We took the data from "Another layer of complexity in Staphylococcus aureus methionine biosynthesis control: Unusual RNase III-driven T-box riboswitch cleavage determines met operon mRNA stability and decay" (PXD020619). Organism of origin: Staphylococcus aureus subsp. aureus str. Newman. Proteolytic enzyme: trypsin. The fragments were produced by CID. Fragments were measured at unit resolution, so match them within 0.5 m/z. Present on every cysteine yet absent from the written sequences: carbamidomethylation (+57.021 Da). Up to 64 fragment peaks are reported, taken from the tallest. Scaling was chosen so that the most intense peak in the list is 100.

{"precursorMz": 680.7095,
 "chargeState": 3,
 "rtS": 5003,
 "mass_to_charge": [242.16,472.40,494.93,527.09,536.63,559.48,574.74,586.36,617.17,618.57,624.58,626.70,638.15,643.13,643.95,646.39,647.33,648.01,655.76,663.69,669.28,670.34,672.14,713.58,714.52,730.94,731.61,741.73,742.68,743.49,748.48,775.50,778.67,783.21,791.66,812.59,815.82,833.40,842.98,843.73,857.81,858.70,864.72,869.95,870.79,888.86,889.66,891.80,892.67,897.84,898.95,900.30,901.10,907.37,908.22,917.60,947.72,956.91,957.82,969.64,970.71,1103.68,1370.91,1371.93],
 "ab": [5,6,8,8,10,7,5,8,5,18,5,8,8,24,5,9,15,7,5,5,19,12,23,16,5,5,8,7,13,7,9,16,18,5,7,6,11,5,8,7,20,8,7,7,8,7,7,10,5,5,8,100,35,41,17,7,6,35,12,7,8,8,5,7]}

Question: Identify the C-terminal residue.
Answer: Lysine, symbol K.

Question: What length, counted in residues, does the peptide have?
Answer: 18 residues.

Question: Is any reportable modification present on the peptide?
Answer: Negative.

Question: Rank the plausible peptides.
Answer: IKNEGQPAVDAWLETLKK
Confidence: 99%
Other candidates: none found

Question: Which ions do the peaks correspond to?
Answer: 618.57 [y5] | 731.61 [y6] | 917.60 [y7] | 1103.68 [y9] | 1370.91 [y12] | 778.67 [y14++] | 842.98 [y15++] | 900.30 [y16++] | 643.13 [y17+++] | 242.16 [b2] | 527.09 [b10++] | 947.72 [b17++] | 472.40 [y4-NH3] | 713.58 [y6-H2O] | 970.71 [y8-H2O] | 646.39 [b12-H2O++]

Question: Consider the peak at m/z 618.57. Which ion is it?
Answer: m/z 618.57 is y5: the last 5 residues (ETLKK), charge 1+.